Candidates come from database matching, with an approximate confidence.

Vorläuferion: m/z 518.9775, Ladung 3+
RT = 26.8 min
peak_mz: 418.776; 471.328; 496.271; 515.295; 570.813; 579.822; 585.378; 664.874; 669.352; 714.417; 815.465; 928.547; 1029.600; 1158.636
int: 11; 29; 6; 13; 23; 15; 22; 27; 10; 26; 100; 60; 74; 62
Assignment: LLAVETLTENPKVK (99%)
Mods: none; Elemental formula: C70H123N17O22; Error: +5.0 ppm; Share of listed intensity explained: 94%; Bonds covered: 8 of 13; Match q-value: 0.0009; Neutral mass: 1553.911 Da; Order not shown by the fragments: A3-V4, P11-K14
Identified fragments: y4 at 471.328, y9 2+ at 515.295, y10-H2O 2+ at 570.813, y10 2+ at 579.822, y5 at 585.378, y12 2+ at 664.874, y6 at 714.417, y7 at 815.465, y8 at 928.547, y9 at 1029.600, y10 at 1158.636

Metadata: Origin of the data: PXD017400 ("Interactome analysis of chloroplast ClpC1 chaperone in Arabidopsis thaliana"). The sample under study is from Arabidopsis thaliana. Conditions of this sample: material: rosette leaf, StrepTactin affinity eluate. Digestion was done with trypsin. Instrument of acquisition: Q Exactive.